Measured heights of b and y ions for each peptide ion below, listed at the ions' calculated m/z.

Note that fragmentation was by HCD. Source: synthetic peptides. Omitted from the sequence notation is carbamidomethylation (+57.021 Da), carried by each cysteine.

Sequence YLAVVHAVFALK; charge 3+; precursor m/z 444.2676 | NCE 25
* 147.113 -> 60 (y1)
* 260.197 -> 30 (y2)
* 277.155 -> 110 (b2)
* 331.234 -> 10 (y3)
* 348.192 -> 20 (b3)
* 393.237 -> 200 (y7++)
* 442.771 -> 230 (y8++)
* 478.302 -> 30 (y4)
* 492.305 -> 110 (y9++)
* 527.824 -> 999 (y10++)
* 577.371 -> 50 (y5)
* 584.366 -> 310 (y11++)
* 648.408 -> 120 (y6)
* 785.467 -> 130 (y7)
* 884.535 -> 70 (y8)

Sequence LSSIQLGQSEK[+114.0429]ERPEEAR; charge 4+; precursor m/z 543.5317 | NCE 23
* 201.123 -> 350 (b2)
* 246.156 -> 40 (y2)
* 443.723 -> 40 (y7++)
* 448.888 -> 50 (y10+++)
* 491.574 -> 60 (y11+++)
* 510.582 -> 120 (y12+++)
* 529.298 -> 110 (b5)
* 548.276 -> 170 (y13+++)
* 564.791 -> 90 (y8++)
* 590.962 -> 370 (y14+++)
* 628.657 -> 260 (y15+++)
* 629.313 -> 170 (y9++)
* 657.668 -> 939 (y16+++)
* 672.829 -> 390 (y10++)
* 686.679 -> 999 (y17+++)
* 736.858 -> 170 (y11++)
* 765.369 -> 599 (y12++)
* 821.911 -> 370 (y13++)
* 885.940 -> 260 (y14++)
* 886.438 -> 210 (y7)

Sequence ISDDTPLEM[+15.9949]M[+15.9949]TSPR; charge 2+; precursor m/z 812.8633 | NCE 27
* 175.119 -> 20 (y1)
* 201.123 -> 100 (b2)
* 272.172 -> 170 (y2)
* 316.150 -> 50 (b3)
* 359.204 -> 120 (y3)
* 431.177 -> 130 (b4)
* 460.251 -> 60 (y4)
* 532.225 -> 280 (b5)
* 547.254 -> 859 (y9++)
* 597.778 -> 150 (y10++)
* 607.287 -> 70 (y5)
* 629.278 -> 30 (b6)
* 655.292 -> 10 (y11++)
* 712.805 -> 20 (y12++)
* 742.362 -> 30 (b7)
* 754.322 -> 160 (y6)
* 756.321 -> 50 (y13++)
* 871.404 -> 30 (b8)
* 883.365 -> 190 (y7)
* 996.449 -> 70 (y8)
* 1018.440 -> 10 (b9)
* 1093.502 -> 999 (y9)
* 1194.549 -> 90 (y10)
* 1309.576 -> 50 (y11)
* 1424.603 -> 50 (y12)
* 1511.635 -> 30 (y13)

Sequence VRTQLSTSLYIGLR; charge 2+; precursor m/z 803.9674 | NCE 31
* 175.119 -> 999 (y1)
* 1009.568 -> 999 (y9)
* 1149.626 -> 500 (b10)
* 1351.758 -> 500 (y12)

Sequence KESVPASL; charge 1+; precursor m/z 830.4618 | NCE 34
* 132.102 -> 10 (y1)
* 219.134 -> 150 (y2)
* 258.145 -> 400 (b2)
* 290.171 -> 50 (y3)
* 345.177 -> 100 (b3)
* 387.224 -> 999 (y4)
* 444.245 -> 579 (b4)
* 486.292 -> 60 (y5)
* 541.298 -> 20 (b5)
* 612.335 -> 50 (b6)
* 699.367 -> 60 (b7)

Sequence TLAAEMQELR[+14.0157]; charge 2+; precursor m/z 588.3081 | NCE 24
* 189.135 -> 80 (y1)
* 215.139 -> 629 (b2)
* 286.176 -> 330 (b3)
* 302.219 -> 30 (y2)
* 357.213 -> 90 (b4)
* 410.205 -> 20 (y6++)
* 431.261 -> 70 (y3)
* 445.724 -> 20 (y7++)
* 481.242 -> 260 (y8++)
* 486.256 -> 60 (b5)
* 537.784 -> 80 (y9++)
* 559.320 -> 210 (y4)
* 690.360 -> 330 (y5)
* 819.403 -> 420 (y6)
* 890.440 -> 509 (y7)
* 961.477 -> 999 (y8)

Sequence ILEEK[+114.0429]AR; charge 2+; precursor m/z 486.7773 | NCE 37
* 175.119 -> 160 (y1)
* 227.175 -> 140 (b2)
* 488.294 -> 140 (y3)
* 617.337 -> 350 (y4)
* 746.379 -> 999 (y5)
* 859.463 -> 460 (y6)